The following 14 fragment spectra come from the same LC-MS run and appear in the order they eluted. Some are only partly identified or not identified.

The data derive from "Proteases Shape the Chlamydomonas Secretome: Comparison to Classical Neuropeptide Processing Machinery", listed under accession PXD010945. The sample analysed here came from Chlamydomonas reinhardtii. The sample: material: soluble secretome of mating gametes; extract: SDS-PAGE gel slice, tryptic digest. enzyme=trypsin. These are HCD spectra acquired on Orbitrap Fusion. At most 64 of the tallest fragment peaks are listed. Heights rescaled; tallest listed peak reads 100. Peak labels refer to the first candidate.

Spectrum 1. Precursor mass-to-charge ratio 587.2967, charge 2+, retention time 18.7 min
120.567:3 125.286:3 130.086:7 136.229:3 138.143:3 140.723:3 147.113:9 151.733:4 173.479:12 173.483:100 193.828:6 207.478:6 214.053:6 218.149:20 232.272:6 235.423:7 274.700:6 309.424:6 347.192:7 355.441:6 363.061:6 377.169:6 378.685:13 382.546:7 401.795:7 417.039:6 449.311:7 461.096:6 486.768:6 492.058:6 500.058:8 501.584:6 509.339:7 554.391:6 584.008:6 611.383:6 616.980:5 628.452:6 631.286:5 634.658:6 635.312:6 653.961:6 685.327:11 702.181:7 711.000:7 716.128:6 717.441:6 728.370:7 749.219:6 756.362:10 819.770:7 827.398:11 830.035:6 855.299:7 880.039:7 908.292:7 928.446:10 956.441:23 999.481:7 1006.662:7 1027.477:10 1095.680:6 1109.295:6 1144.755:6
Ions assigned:
130.086,y1-NH3
147.113,y1
218.149,y2
347.192,y3
378.685,b8++
685.327,b7
728.370,a8
756.362,b8
827.398,b9
928.446,a10
956.441,b10
999.481,y11-H2O
1027.477,b11
Peptide: RADAAEAAAEAK (prob. 90%)

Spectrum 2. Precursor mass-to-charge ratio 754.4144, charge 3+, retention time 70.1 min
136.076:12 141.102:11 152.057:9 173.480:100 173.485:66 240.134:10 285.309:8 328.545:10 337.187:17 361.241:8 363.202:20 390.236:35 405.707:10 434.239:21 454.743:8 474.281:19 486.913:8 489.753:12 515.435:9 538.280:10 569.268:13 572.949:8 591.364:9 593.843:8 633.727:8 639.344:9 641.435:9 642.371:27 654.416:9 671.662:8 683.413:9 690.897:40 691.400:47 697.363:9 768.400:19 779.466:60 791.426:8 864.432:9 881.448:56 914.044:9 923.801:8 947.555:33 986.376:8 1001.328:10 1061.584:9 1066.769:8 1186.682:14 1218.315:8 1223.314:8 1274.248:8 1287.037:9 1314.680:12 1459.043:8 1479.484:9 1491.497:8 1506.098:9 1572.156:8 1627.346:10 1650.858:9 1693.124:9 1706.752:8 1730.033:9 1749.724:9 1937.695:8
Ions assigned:
240.134,int(AAP)
337.187,int(AAPP)
363.202,int(APPP)
390.236,y7++
405.707,b10++
434.239,int(PPPAA)
474.281,y9++
489.753,b12++
538.280,b13++
593.843,y12++
642.371,y13++
690.897,y14++
691.400,y14++ isotope
697.363,b17-H2O++
779.466,y7
881.448,b11
947.555,y9
1186.682,y12
1314.680,b16
Peptide: (ac)-AAKPGSAGGAAPPPAAPAPPPVLEK (prob. 90%)

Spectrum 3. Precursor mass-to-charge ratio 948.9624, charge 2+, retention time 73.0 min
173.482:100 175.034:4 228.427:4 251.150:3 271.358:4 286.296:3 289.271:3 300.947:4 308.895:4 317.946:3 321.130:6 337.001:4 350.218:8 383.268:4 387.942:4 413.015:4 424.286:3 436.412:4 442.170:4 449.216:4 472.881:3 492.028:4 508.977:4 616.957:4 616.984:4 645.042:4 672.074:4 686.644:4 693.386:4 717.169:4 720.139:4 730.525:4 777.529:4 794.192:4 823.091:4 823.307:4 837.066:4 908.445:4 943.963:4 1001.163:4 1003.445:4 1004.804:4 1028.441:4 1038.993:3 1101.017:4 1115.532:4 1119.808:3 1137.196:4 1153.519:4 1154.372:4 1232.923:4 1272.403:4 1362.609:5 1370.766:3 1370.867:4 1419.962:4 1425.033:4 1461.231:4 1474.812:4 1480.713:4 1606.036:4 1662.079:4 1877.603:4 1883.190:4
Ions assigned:
251.150,b2
350.218,b3
1362.609,y12
Peptide: IHVANPVVDLDGDEM(ox)TR (prob. 60%); other (prob. 40%)

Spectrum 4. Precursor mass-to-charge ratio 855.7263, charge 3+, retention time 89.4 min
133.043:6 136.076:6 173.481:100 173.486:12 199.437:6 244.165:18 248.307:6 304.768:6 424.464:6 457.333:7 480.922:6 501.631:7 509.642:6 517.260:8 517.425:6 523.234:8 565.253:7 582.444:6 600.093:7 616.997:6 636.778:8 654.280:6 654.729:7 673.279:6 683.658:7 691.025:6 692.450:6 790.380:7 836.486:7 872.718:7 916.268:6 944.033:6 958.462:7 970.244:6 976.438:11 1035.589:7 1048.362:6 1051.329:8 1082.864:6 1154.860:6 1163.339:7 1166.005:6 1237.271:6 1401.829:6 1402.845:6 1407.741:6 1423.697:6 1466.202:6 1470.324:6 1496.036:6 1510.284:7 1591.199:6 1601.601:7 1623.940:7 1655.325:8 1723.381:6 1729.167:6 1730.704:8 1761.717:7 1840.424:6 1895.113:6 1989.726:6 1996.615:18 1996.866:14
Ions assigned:
133.043,immonium C(cam)
244.165,y2
517.260,y5
790.380,y7
976.438,y9
Peptide: LDQGM(ox)TPSQASC(cam)ALLDAC(cam)LASDPK (prob. 60%); other (prob. 40%)

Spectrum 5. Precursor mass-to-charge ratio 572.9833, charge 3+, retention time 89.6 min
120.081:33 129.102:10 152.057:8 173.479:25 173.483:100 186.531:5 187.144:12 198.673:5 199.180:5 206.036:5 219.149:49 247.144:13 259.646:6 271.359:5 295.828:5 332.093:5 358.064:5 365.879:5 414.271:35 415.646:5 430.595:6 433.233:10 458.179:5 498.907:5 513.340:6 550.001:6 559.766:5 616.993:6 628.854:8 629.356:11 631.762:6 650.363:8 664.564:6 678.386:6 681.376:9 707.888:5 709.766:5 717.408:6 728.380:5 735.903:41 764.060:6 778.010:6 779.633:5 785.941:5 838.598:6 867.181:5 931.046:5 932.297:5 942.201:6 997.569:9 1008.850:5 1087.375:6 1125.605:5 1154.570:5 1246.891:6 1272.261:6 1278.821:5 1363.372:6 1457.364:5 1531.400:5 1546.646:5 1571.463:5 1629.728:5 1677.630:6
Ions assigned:
120.081,immonium F
129.102,y1-H2O
219.149,a2
247.144,b2
414.271,y4
513.340,y5
628.854,y11++
629.356,y11++ isotope
678.386,y12++
735.903,y13++
997.569,y9
Peptide: FVDVMKEQNIVPGIK (prob. 90%)

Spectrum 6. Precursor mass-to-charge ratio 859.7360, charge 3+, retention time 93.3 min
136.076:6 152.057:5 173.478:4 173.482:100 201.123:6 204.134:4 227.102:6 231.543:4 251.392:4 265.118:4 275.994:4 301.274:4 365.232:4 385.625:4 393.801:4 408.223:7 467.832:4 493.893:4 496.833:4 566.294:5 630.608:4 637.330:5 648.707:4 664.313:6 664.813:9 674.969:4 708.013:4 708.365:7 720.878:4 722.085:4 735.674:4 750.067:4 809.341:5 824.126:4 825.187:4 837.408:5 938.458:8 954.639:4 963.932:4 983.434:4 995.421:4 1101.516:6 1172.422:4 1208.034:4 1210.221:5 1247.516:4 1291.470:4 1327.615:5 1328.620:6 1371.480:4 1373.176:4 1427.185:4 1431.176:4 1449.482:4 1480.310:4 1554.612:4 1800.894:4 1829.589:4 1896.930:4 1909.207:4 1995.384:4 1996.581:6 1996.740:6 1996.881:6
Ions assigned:
136.076,immonium Y
201.123,a2
204.134,y2
408.223,y4
566.294,y6
637.330,y7
664.313,y13++
664.813,y13++ isotope
708.365,y8
837.408,y9
938.458,y10
1101.516,y11
1327.615,y13
1328.620,y13 isotope
Peptide: EVYEGEVTELTPEYTEAAGTGFGK (prob. 90%)

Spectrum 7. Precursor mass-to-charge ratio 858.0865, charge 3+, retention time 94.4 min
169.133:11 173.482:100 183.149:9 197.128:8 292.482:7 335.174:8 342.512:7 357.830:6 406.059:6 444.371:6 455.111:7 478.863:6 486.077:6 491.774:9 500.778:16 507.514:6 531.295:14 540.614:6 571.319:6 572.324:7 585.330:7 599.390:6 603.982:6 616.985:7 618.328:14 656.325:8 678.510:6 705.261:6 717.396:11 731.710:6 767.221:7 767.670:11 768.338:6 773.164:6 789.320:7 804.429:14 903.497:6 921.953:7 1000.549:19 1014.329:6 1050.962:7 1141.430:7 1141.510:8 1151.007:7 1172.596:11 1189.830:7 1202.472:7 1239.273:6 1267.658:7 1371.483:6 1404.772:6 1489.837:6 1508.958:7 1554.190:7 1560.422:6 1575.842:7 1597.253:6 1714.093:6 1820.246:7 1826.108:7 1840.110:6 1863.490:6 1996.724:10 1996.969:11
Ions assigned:
335.174,y3
491.774,y10-H2O++
500.778,y10++
531.295,y5
618.328,y6
717.396,y7
804.429,y8
903.497,y9
1000.549,y10
1172.596,y12
Peptide: GAPGSTAELLC(cam)NASAGDPVSVSPVMGK (prob. 90%)

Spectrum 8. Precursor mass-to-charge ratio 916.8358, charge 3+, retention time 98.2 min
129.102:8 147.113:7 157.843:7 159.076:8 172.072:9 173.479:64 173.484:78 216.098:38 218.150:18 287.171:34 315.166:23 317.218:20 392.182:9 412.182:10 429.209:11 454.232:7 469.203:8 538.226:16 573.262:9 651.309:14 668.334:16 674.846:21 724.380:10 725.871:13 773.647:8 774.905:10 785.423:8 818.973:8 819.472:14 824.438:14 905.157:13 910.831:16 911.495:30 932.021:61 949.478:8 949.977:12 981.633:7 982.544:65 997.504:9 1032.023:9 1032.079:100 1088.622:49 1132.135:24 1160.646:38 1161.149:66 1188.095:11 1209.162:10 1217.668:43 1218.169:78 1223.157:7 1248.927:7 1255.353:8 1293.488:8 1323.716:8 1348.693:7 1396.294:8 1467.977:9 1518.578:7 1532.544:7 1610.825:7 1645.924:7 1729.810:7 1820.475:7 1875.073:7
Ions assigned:
129.102,y1-H2O
147.113,y1
159.076,b2
172.072,int(NG)
216.098,b3
218.150,y2
287.171,a4
315.166,b4
317.218,y3
412.182,b5-NH3
429.209,b5
469.203,b6-NH3
573.262,b7
668.334,b8-H2O
818.973,y16++
819.472,y16++ isotope
910.831,precursor-H2O+++
932.021,y18++
982.544,y19++
1032.079,y20++
1088.622,y21++
1132.135,y22++
1160.646,y23++
1161.149,y23++ isotope
1209.162,y24-NH3++
1217.668,y24++
1218.169,y24++ isotope
Peptide: TGGVNGSIVTPEALARPENAGLEVVVAK (prob. 90%)

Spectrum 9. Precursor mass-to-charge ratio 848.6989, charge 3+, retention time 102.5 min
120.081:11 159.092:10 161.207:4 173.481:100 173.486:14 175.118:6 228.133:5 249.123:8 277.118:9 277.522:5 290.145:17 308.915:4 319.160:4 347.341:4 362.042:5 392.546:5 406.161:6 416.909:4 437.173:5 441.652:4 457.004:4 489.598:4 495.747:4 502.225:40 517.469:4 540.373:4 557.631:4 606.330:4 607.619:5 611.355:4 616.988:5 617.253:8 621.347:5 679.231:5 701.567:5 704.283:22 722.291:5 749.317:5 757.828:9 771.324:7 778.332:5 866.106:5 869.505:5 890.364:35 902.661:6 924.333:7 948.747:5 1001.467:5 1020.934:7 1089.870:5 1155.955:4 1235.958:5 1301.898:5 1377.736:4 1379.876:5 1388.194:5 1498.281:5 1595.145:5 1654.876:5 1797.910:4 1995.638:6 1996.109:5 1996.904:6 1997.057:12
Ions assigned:
120.081,immonium F
159.092,immonium W
175.118,y1
249.123,a2
277.118,b2
290.145,y2
406.161,b3
437.173,y7-NH3++
502.225,y4
617.253,y5
704.283,y6
771.324,b13++
890.364,y7
Peptide: FEEVPHEGPMC(cam)DLLWSDPDDR (prob. 90%)

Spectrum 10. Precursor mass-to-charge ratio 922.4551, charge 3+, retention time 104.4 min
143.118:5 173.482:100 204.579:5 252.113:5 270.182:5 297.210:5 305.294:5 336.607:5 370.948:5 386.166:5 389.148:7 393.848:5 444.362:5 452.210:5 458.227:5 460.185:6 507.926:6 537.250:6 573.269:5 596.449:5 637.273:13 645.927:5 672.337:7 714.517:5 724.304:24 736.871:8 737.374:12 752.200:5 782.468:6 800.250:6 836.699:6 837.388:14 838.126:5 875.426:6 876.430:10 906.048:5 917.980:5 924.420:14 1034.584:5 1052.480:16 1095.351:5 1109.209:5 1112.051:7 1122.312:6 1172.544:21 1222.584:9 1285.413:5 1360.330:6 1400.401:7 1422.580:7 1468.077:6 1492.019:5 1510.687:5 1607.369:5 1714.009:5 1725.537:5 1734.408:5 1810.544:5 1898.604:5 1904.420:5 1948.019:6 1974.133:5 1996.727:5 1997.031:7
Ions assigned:
386.166,int(AEGQ)
637.273,y6
724.304,y7
837.388,y8
875.426,b9
924.420,y9
1052.480,y10
1222.584,y12
Peptide: LAYGDNAAVLAEGQVAAVQSLSGTGSC(cam)R (prob. 90%)

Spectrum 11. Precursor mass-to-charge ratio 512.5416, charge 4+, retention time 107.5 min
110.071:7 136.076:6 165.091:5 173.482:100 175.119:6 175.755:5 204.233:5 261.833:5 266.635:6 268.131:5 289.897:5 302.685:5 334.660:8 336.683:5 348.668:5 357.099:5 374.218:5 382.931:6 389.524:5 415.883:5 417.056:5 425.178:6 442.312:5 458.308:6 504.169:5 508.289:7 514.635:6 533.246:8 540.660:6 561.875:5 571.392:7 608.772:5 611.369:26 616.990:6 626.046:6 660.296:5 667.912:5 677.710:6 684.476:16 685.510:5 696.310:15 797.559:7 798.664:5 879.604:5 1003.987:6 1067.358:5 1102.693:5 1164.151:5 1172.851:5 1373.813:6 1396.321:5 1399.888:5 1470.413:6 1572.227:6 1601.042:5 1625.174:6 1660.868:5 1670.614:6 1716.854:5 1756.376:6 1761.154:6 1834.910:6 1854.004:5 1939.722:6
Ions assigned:
110.071,immonium H
136.076,immonium Y
175.119,y1
266.635,b5-H2O++
425.178,int(GTEH)
458.308,y4
508.289,precursor-NH3++++
533.246,b5-NH3
571.392,y5
611.369,y11++
667.912,y12++
684.476,y6
696.310,b6-NH3
797.559,y7
Peptide: QLGHNYIGTEHILLGLLR (prob. 90%)

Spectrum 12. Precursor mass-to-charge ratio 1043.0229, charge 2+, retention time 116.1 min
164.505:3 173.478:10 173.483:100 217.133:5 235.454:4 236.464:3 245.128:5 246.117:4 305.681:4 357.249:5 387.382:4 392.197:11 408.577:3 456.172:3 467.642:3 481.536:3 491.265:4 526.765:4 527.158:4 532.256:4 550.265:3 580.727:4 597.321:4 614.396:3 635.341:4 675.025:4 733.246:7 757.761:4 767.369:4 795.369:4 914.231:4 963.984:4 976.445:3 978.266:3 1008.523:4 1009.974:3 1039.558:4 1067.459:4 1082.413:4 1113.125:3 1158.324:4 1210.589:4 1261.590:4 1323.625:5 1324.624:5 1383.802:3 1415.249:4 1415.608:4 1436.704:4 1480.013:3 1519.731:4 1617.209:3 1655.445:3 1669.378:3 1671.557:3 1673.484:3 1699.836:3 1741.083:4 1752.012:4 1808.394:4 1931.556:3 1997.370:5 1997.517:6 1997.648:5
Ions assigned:
357.249,y3
532.256,b5-H2O
550.265,b5
635.341,y5
795.369,y6
963.984,y16++
1323.625,y11
1324.624,y11 isotope
1436.704,y12
Peptide: GTPFFVLNSDVIC(cam)DYPLK (prob. 90%)

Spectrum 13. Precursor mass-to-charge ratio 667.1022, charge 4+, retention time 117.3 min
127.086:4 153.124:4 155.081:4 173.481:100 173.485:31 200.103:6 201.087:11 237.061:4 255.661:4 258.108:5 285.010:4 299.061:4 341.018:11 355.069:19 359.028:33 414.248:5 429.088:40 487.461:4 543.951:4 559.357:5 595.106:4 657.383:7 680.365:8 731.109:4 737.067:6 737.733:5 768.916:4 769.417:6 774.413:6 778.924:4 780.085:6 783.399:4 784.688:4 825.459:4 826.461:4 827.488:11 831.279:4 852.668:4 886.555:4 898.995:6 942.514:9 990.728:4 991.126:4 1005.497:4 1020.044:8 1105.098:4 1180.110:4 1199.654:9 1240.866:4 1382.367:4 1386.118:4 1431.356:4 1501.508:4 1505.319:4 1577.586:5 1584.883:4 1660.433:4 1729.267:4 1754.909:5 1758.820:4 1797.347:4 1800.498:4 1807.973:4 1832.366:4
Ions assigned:
200.103,b3
255.661,y4++
414.248,y7++
657.383,y5
680.365,y19+++
737.067,y21+++
768.916,y14++
769.417,y14++ isotope
825.459,y15++
827.488,y7
898.995,y16++
942.514,y8
1020.044,y19++
1105.098,y21++
1199.654,y11
Peptide: GAAEGAGLGNAFLSHISAVDGIFHVVR (prob. 90%)

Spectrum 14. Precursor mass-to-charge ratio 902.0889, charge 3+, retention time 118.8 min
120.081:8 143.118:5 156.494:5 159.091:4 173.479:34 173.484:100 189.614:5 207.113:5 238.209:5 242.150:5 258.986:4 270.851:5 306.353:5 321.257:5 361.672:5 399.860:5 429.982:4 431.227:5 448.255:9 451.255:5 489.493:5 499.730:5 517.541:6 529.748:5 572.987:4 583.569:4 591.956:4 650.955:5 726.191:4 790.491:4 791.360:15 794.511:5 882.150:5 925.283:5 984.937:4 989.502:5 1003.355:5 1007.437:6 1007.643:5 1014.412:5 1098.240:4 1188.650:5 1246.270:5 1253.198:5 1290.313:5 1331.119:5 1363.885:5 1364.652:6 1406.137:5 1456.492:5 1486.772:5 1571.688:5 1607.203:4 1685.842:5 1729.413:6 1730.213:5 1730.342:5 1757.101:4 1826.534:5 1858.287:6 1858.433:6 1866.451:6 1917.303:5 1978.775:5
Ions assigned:
120.081,immonium F
143.118,a2
159.091,immonium W
242.150,b3
791.360,y7
984.937,y17++
1007.437,y9
Peptide: GLAYAPYADLVWFETSEPSMEEAK (prob. 60%); other (prob. 40%)